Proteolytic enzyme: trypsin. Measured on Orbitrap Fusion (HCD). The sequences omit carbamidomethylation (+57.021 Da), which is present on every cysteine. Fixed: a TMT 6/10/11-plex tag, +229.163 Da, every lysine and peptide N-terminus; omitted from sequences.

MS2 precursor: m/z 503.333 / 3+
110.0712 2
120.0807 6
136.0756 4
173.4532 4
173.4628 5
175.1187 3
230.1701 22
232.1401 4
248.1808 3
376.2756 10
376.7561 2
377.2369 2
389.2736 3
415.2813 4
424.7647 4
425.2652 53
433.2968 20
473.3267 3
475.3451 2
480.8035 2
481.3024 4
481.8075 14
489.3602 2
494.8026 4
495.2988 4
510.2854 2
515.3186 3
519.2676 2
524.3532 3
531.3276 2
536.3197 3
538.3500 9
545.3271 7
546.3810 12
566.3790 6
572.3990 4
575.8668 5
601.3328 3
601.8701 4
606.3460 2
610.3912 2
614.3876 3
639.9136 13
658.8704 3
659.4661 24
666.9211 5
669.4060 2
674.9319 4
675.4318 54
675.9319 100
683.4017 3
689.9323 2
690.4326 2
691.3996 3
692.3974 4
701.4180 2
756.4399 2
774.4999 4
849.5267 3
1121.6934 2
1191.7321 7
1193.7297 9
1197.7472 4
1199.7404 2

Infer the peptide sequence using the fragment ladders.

The uncharged mass of the precursor at m/z 503.333 (3+) is 1506.977 Da.

y ions, from the C-terminus, starting at water plus a proton (19.018):
y1 376.2756: +357.2578 = K(+229.16)
y2 433.2968: +57.0212 = G
y3 546.3810: +113.0842 = L/I
y4 659.4661: +113.0851 = L/I
y5 774.4999: +115.0338 = D
Final y -> MH+: 733.48 = a gap, perhaps F + K(+229.16), after taking off the terminal +229.16

b ions: N-terminus first, starting mass one proton (1.007):
b1 377.2369: +376.2296 = F with the terminal +229.16
b3 849.5267: +472.2898 = a gap, perhaps D + K(+229.16)

Between the cleavages of b 377.2369 and y 774.4999, by the precursor mass: 357.25 = K(+229.16)

With a calculated mass of 1506.974 Da, FKDLIGK is the matched peptide. Telling L from I takes more than these masses.

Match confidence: 99%
Explained peaks: 120.0807 Imm-F | 230.1701 whole tag | 376.2756 y1 | 377.2369 b1 | 425.2652 b3 2+ | 433.2968 y2 | 481.8075 b4 2+ | 538.3500 b5 2+ | 546.3810 y3 | 566.3790 y6 2+ | 659.4661 y4 | 774.4999 y5 | 849.5267 b3